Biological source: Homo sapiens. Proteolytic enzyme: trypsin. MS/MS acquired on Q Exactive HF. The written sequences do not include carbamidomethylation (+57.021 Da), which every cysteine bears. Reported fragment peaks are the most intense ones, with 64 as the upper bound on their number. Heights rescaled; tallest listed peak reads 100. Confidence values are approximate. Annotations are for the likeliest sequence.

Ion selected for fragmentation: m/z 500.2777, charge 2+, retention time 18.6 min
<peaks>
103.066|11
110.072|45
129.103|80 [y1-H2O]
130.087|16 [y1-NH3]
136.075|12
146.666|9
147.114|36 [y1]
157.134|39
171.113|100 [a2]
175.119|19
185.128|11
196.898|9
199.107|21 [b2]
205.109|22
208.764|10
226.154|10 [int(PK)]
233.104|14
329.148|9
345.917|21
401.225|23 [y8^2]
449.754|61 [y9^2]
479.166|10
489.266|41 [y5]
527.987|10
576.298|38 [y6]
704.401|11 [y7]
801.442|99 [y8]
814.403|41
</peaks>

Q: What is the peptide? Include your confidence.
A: TPPKSPSSAK - very strong

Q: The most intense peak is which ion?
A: Assignment for m/z 171.113: a2, i.e. the first 2 residues (TP), charge 1+, minus CO.

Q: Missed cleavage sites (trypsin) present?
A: Missed sites: 1, after K4.